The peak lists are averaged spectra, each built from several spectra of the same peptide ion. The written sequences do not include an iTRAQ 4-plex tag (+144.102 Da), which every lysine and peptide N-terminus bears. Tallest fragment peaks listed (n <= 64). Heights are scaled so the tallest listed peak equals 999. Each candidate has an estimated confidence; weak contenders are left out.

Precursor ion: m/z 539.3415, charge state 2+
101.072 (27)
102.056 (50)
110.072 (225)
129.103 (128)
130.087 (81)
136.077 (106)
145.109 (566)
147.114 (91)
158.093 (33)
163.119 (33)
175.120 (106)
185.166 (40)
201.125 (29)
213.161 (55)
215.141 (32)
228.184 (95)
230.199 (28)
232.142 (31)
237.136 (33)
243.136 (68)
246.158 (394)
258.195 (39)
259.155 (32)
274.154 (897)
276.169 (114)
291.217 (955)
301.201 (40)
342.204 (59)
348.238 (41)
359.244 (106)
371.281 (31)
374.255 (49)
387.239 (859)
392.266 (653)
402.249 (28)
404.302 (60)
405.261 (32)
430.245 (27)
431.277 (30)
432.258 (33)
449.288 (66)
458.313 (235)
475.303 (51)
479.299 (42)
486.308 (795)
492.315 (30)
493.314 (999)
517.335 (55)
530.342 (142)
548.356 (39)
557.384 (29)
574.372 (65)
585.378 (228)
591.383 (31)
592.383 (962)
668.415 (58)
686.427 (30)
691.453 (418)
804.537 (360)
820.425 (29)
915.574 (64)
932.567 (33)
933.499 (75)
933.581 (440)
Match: ELVVTTK [very high]
Modified residues: only the fixed ones | Molecular formula: C43[13C]6H88N10[15N]2O14 | Bond coverage: 6 of 6
Matched peaks: E immonium (102.056) | cleaved tag (145.109) | LV-CO internal (185.166) | VT internal (201.125) | LV internal (213.161) | a1 (246.158) | b1 (274.154) | y1 (291.217) | a2 (359.244) | y2-H2O (374.255) | b2 (387.239) | y2 (392.266) | a3 (458.313) | y3-H2O (475.303) | b3 (486.308) | y3 (493.314) | p-H2O++ (530.342) | a4 (557.384) | y4-H2O (574.372) | b4 (585.378) | y4 (592.383) | b5-H2O (668.415) | b5 (686.427) | y5 (691.453) | y6 (804.537)

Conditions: organism=Plasmodium falciparum. Fragmentation = HCD.